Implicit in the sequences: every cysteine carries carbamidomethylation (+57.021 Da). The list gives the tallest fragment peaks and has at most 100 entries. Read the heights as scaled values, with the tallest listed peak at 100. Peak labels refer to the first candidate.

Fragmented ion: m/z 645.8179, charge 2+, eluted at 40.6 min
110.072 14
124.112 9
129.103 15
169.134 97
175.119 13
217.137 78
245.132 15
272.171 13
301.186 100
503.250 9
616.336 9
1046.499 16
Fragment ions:
- y3 +PGK, 301.186
- y5 +SD, 503.250
- y10, 1046.499
- b2 +IM, 245.132
- y1-H2O, 129.103
- a2, 217.137
Candidate peptides: {"IMSDEVLSDPGK": 0.90}
Mods: none
Calculated mass: 1289.6173 Da
Observed mass: 1289.621 Da

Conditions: The material is from Microbacterium sp. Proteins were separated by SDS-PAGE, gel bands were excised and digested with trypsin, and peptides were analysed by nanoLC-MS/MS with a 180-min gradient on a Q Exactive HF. The sample: strain: HG3. Digestion enzyme: trypsin. Source instrument: Q Exactive HF.